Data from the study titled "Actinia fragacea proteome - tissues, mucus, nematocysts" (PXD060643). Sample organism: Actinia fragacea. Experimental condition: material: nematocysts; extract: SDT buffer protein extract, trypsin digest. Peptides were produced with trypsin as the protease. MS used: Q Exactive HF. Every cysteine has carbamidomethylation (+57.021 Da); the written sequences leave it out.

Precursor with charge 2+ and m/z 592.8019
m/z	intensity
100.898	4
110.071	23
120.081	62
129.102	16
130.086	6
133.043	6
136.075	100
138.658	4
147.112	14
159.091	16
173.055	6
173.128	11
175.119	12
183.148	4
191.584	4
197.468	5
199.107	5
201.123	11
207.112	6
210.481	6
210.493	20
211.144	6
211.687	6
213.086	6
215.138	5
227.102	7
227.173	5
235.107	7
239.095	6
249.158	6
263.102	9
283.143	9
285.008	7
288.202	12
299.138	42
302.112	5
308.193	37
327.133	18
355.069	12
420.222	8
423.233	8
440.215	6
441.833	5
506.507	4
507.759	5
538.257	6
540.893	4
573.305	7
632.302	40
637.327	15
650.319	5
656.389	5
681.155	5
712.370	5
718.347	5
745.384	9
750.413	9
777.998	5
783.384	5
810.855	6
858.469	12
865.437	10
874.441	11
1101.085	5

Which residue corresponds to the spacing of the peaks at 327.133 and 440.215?
The distance between the peaks is 113.082, which fits the residue mass of leucine or isoleucine (L/I), 113.084.

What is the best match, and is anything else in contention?
YYLLPDWSK
Chance of being right: 0.98

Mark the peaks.
129.102: y_1-H2O | 130.086: y_1-NH3 | 136.075: imm Y | 147.112: y_1 | 159.091: imm W | 299.138: a_2 | 327.133: b_2 | 420.222: y_3 | 440.215: b_3 | 632.302: y_5 | 745.384: y_6 | 858.469: y_7

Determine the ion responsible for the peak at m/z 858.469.
It is y_7 at m/z 858.469: the last 7 residues (LLPDWSK), charge 1+.

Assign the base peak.
It is imm Y at m/z 136.075: the immonium ion of tyrosine.